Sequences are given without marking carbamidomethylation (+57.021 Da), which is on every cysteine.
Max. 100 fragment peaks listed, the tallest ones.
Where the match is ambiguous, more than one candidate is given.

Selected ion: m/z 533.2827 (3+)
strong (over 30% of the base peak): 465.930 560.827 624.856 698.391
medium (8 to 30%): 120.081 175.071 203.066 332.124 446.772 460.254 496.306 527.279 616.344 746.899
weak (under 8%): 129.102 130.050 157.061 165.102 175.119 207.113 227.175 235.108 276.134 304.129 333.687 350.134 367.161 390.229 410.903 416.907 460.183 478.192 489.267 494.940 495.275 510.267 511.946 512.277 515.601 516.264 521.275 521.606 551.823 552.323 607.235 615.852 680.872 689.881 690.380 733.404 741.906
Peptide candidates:
1. DSFQEVILRTYAR 0.99
PTMs: none
Explained intensity: 89%
Cleavages seen: 10 of 12
Measured neutral mass: 1596.826 Da
Assigned peaks: y1 at 175.119, y4 at 510.267, y5^2 at 333.687, y6^2 at 390.229, y7^2 at 446.772, y8^2 at 496.306, y9^2 at 560.827, y10^2 at 624.856, y10^3 at 416.907, y11^2 at 698.391, y11^3 at 465.930, y12^2 at 741.906, y12^3 at 494.940, b2 at 203.066, b3 at 350.134, b4 at 478.192, b5 at 607.235, y9-18^2 at 551.823, y10-18^2 at 615.852, y10-17^2 at 616.344, y11-17^2 at 689.881, b3-18 at 332.124, b4-18 at 460.183, a2 at 175.071, parent-18^3 at 527.279, internal-SF-28 at 207.113, internal-IL at 227.175, internal-SF at 235.108, internal-FQ at 276.134, F immonium at 120.081, y12^3 iso1 at 495.275, y9-18^2 iso1 at 552.323, y11-17^2 iso1 at 690.380

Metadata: Conditions of this sample: run type: standard. Fragmentation was done with HCD. The sample consists of synthetic peptides.